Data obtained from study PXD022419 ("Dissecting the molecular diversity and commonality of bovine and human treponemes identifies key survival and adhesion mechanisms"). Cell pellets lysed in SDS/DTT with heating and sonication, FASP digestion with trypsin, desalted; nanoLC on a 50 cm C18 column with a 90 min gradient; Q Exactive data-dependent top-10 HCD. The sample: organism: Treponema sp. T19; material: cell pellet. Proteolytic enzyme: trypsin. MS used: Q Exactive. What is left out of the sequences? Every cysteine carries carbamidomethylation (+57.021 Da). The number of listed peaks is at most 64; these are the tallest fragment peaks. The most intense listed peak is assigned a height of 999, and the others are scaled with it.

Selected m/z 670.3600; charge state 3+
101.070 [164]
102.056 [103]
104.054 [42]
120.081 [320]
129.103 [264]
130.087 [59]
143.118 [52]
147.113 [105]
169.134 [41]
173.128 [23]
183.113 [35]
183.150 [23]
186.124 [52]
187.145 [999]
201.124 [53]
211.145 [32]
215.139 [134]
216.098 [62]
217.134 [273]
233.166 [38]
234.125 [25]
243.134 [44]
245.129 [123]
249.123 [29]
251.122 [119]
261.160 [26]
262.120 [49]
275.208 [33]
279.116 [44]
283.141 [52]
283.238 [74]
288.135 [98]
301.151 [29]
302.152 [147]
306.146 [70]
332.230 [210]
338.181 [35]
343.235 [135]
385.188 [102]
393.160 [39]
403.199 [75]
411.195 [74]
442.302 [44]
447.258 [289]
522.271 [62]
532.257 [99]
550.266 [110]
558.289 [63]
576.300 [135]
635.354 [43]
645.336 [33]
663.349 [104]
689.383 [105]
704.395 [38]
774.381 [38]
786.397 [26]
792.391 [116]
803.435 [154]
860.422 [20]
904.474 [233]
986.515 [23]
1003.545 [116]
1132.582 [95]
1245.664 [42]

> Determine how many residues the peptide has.
It contains 18 residues.

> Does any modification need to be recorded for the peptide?
Yes. Mods: deamidation on N15.

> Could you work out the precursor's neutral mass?
2008.058 Da, obtained as 3 × (m/z − 1.00728).

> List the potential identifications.
TLPFGTFLEVTNLEN(+0.98)GKK
Assignment confidence: 99%
Not ruled out: none in contention

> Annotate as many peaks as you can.
mz,ion
102.056,E immonium
120.081,F immonium
129.103,y1-H2O
130.087,y1-NH3
147.113,y1
173.128,VT-CO internal
183.113,VT-H2O internal
183.150,LP-CO internal
186.124,GK internal
187.145,a2
201.124,VT internal
211.145,LP internal
215.139,b2
216.098,TN internal
217.134,PF-CO internal
233.166,FL-CO internal
243.134,LE internal
245.129,PF internal
249.123,TF internal
261.160,FL internal
275.208,y2
288.135,FGT-H2O internal
301.151,N(+0.98)GK internal
302.152,PFG internal
306.146,FGT internal
332.230,y3
403.199,PFGT internal
447.258,y4
550.266,PFGTF internal
558.289,y5-H2O
576.300,y5
663.349,PFGTFL internal
689.383,y6
786.397,y7-NH3
803.435,y7
904.474,y8
986.515,y9-NH3
1003.545,y9
1132.582,y10
1245.664,y11

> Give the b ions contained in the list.
b2.

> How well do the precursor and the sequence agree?
The error is +3.2 ppm, given a calculated m/z of 670.3578.